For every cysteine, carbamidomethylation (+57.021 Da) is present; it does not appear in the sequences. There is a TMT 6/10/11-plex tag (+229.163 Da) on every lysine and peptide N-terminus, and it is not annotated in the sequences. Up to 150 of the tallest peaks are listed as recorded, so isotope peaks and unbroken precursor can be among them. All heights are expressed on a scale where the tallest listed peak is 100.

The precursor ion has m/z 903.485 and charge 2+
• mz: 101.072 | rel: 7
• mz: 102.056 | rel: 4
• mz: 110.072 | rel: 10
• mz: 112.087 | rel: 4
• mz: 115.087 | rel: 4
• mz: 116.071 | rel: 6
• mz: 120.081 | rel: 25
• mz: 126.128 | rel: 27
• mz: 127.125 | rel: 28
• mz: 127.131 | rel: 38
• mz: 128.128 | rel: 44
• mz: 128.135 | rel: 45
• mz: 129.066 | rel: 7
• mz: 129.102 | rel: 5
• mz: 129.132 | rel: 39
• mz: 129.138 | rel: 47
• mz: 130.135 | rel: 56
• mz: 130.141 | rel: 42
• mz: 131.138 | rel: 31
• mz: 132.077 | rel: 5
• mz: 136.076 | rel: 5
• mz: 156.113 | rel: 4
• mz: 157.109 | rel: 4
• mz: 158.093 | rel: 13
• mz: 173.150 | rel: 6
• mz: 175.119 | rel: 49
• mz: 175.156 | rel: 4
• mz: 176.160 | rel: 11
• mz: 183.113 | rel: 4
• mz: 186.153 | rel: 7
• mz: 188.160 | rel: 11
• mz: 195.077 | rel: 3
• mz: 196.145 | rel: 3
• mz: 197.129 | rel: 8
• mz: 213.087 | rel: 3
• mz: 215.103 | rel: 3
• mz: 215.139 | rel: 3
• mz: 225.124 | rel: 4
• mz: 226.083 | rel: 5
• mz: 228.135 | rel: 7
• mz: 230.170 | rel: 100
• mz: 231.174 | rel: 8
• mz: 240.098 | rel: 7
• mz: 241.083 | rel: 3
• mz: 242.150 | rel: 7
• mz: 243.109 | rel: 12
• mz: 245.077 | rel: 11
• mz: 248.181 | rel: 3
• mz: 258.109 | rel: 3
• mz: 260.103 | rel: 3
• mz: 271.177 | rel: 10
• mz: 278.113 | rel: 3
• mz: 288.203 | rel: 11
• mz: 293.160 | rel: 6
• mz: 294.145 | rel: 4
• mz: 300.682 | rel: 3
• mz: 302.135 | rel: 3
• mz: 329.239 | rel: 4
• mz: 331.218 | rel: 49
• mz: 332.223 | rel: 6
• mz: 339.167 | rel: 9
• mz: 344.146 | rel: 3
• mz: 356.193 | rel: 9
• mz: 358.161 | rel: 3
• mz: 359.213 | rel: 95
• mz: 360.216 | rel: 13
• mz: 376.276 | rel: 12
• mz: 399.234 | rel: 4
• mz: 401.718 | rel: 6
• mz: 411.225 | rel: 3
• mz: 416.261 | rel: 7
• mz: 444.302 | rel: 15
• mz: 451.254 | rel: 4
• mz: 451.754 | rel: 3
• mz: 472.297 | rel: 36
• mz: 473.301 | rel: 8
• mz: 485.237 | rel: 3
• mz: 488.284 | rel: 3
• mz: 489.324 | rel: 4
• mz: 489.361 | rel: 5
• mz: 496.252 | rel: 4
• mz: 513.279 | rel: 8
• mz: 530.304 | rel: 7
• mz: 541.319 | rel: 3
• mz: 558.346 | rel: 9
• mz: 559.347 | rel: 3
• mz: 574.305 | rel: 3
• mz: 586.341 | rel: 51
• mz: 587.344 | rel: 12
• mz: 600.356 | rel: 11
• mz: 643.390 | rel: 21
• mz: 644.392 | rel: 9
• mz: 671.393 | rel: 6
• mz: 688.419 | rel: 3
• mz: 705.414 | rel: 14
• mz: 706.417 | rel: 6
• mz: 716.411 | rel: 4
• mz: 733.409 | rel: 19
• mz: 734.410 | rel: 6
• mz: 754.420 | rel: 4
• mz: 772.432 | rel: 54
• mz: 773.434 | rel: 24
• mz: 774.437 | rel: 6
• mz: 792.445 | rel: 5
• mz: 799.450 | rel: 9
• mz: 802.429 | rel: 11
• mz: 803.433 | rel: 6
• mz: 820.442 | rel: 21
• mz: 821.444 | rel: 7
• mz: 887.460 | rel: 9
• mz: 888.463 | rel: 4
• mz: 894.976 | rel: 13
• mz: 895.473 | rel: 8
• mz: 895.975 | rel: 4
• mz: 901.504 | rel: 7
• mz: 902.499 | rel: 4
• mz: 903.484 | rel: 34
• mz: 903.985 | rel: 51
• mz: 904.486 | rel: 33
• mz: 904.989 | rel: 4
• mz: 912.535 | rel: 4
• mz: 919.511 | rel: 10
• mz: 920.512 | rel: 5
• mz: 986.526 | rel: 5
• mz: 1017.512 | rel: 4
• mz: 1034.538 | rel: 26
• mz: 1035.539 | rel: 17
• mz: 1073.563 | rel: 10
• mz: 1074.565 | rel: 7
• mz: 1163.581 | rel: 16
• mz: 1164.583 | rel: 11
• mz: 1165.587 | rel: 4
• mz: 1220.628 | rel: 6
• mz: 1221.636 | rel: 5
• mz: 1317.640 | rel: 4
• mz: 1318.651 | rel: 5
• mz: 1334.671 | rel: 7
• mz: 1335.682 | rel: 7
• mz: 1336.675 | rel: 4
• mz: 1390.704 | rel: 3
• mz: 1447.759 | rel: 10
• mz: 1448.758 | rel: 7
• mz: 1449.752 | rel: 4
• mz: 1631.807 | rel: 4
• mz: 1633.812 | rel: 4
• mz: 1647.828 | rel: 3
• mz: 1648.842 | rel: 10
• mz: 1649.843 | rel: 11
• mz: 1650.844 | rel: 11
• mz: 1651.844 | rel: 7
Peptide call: ELNFSVDEINQIR 99%
Formula: C76[13C]4H129N20[15N]O26 | Calculated mass: 1804.9522 Da | Intensity explained: 84% | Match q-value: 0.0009 | Source protein: Ankyrin-3 (Ank3, G5E8K5) | Location: 1499-1511 | Taxon: Mus musculus | Precursor neutral mass: 1804.955 Da | Residues the ladder does not order: none
Explained peaks: imm(Q) (101.072) | imm(E) (102.056) | imm(R-NH3) (112.087) | imm(F) (120.081) | reporter ion (126.128) | reporter ion (127.125) | reporter ion (127.131) | reporter ion (128.128) | reporter ion (128.135) | reporter ion (129.132) | reporter ion (129.138) | reporter ion (130.135) | reporter ion (130.141) | reporter ion (131.138) | y1-H2O+ (157.109) | y1-NH3+ (158.093) | y1+ (175.119) | internal VD (215.103) | internal LN (228.135) | whole tag (230.170) | whole tag 13C (231.174) | internal QI (242.150) | internal NQ (243.109) | internal DE (245.077) | y2-NH3+ (271.177) | y2+ (288.203) | internal SVD (302.135) | a1+ (331.218) | a1+ 13C (332.223) | internal VDE (344.146) | internal INQ (356.193) | internal DEI (358.161) | b1+ (359.213) | b1+ 13C (360.216) | y3-NH3+ (399.234) | y3+ (416.261) | a2+ (444.302) | b2+ (472.297) | b2+ 13C (473.301) | internal EINQ (485.237) | y4-NH3+ (513.279) | y4+ (530.304) | a3+ (558.346) | a3+ 13C (559.347) | b3+ (586.341) | b3+ 13C (587.344) | y5+ (643.390) | y5+ 13C (644.392) | a4+ (705.414) | a4+ 13C (706.417) | b4+ (733.409) | b4+ 13C (734.410) | y6-H2O+ (754.420) | y6+ (772.432) | y6+ 13C (773.434) | y6+ 13C2 (774.437) | a5+ (792.445) | b5-H2O+ (802.429) | b5-H2O+ 13C (803.433) | b5+ (820.442) | b5+ 13C (821.444) | y7+ (887.460) | y7+ 13C (888.463) | p-NH3++ (894.976) | p-NH3++ 13C (895.473) | p-NH3++ 13C2 (895.975) | b6-H2O+ (901.504) | p++ (903.484) | p++ 13C (903.985) | p++ 13C2 (904.486) | p++ 13C3 (904.989) | b6+ (919.511) | b6+ 13C (920.512) | y8+ (986.526) | b7-NH3+ (1017.512) | b7+ (1034.538) | b7+ 13C (1035.539) | y9+ (1073.563) | y9+ 13C (1074.565) | b8+ (1163.581) | b8+ 13C (1164.583) | b8+ 13C2 (1165.587) | y10+ (1220.628) | y10+ 13C (1221.636) | y11-NH3+ (1317.640) | y11-NH3+ 13C (1318.651) | y11+ (1334.671) | y11+ 13C (1335.682) | y11+ 13C2 (1336.675) | b10+ (1390.704) | y12+ (1447.759) | y12+ 13C (1448.758) | y12+ 13C2 (1449.752)

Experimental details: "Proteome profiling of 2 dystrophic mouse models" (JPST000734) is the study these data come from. The sample under study is from Mus musculus. Conditions of this sample: strain: C57BL/6 background; material: tibialis anterior muscle; health: mixed: healthy and Duchenne muscular dystrophy models; time: 80 weeks of age; multiplexed genotypes: wild type, mdx, mdx52 (3 mice each); fraction: IEF fraction 22. The digest was prepared with trypsin. Instrument used: Q Exactive. Fragmentation used: HCD.